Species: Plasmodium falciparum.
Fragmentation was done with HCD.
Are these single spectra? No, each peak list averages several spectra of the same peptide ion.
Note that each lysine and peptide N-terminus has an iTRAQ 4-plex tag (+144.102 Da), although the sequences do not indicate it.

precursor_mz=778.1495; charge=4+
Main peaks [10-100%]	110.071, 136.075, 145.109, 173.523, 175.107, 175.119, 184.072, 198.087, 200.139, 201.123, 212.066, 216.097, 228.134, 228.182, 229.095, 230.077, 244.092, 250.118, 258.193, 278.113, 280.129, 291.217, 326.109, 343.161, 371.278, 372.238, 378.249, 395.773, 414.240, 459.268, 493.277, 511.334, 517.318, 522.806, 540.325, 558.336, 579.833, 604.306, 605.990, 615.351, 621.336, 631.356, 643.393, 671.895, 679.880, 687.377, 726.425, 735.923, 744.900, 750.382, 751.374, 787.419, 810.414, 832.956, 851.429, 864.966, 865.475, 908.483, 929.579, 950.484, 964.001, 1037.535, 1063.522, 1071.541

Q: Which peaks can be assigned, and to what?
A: 291.217 is y1 +K, 378.249 is y2 +S, 493.277 is y3 +D, 621.336 is y4 +Q, 750.382 is y5 +E, 851.429 is y6 +T, 1037.535 is y8 +SV, 372.238 is b2 +VQ, 929.579 is b5 +WKV, 522.806 is b6²⁺ +D, 579.833 is b7²⁺ +N, 615.351 is b8²⁺ +A, 671.895 is b9²⁺ +L, 735.923 is b10²⁺ +Q, 864.966 is b13²⁺ +SGN, 908.483 is b14²⁺ +S, 604.306 is y4-NH3, 964.001 is b15-NH3²⁺, 1071.541 is b17-H2O²⁺, 198.087 is internal QS-H2O, 201.123 is internal VT, 216.097 is internal QS, 230.077 is internal DN, 244.092 is internal QD, 145.109 is tag ion, 751.374 is y5 M+1, 865.475 is b13²⁺ M+1

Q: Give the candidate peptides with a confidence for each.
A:
1. VQWKVDNALQSGNSQESVTEQDSK (near certain)

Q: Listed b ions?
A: b2, b5, b6, b7, b8, b9, b10, b13 and b14.